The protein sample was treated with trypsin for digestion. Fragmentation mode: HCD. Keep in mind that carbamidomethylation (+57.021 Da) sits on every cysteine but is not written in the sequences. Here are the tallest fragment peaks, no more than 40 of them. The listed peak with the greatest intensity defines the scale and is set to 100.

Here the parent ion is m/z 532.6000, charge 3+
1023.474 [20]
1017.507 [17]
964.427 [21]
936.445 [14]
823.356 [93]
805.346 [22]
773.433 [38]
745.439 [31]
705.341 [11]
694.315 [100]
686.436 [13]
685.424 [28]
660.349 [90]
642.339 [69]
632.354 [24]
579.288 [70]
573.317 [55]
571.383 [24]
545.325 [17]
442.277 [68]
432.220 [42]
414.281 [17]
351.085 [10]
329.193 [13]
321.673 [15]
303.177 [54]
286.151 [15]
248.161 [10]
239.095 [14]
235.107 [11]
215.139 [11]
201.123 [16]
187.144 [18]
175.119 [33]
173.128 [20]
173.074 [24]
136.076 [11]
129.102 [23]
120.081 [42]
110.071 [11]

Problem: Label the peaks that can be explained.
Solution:
175.119,y1
303.177,y2
432.220,y3
579.288,y4
694.315,y5
823.356,y6
936.445,y7
1023.474,y8
329.193,b3
442.277,b4
573.317,b5
660.349,b6
773.433,b7
1017.507,b9
286.151,y2-NH3
805.346,y6-H2O
642.339,b6-H2O
321.673,b6-H2O^2
414.281,a4
545.325,a5
632.354,a6
745.439,a7
173.128,internal SL-CO
187.144,internal TI-CO
201.123,internal SL
215.139,internal TI
120.081,Imm-F

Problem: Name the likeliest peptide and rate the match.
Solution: RATIMSLEDFEQR
ID confidence: high

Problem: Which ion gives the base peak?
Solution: Ion y5 is the peak at m/z 694.315: the last 5 residues (DFEQR), charge 1+.

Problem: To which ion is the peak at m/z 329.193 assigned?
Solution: That's b3 at m/z 329.193, in other words the first 3 residues (RAT), charge 1+.

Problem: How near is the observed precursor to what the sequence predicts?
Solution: The computed m/z is 532.5997; the error is therefore +0.5 ppm.